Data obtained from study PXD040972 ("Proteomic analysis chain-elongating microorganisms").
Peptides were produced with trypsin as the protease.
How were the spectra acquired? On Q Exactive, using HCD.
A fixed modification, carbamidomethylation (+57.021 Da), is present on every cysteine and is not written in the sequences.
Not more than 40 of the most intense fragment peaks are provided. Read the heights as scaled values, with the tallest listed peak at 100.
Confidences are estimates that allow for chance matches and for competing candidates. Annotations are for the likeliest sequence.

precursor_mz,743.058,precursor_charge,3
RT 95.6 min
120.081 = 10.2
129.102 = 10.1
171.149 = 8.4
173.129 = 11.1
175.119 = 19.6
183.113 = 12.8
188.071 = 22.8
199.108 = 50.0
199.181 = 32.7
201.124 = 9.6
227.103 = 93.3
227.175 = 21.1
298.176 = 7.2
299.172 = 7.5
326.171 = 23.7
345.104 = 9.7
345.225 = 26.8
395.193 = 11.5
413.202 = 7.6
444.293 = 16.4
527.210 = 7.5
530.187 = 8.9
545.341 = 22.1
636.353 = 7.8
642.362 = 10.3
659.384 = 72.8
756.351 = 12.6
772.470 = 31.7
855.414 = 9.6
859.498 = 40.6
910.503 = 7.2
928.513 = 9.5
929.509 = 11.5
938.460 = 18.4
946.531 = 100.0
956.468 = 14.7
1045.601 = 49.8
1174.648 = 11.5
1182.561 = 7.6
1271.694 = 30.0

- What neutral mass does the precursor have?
  Multiplying (m/z − 1.00728) by 3 gives a neutral mass of 2226.152 Da.

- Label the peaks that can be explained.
  175.12 y1 +R, 345.23 y3 +GL, 444.29 y4 +V, 545.34 y5 +T, 659.38 y6 +N, 772.47 y7 +I, 859.50 y8 +S, 946.53 y9 +S, 1045.60 y10 +V, 1174.65 y11 +E, 1271.69 y12 +P, 636.35 y12 2+, 227.18 b2 +II, 756.35 b8, 855.41 b9 +V, 956.47 b10 +T, 1182.56 b12 +PE, 642.36 y6-NH3, 928.51 y9-H2O, 929.51 y9-NH3, 938.46 b10-H2O, 199.18 a2, 173.13 internal-VT-CO, 183.11 internal-VT-H2O, 199.11 internal-TP, 201.12 internal-VT, 227.10 internal-PE, 298.18 internal-VTP, 299.17 internal-IGQ, 326.17 internal-PEV, 345.10 internal-DGGD, 413.20 internal-DVTP

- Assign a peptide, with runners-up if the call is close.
  IIGQDGGDVTPEVSSINTVGLR
How sure: very strong, 99%

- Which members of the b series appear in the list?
  b2, b8, b9, b10 and b12.

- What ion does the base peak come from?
  The peak at m/z 946.531 is the ion y9, which here means the last 9 residues (SSINTVGLR), charge 1+.

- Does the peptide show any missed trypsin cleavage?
  The peptide contains none.

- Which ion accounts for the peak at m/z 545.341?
  m/z 545.341 is due to y5, that is, the last 5 residues (TVGLR), charge 1+.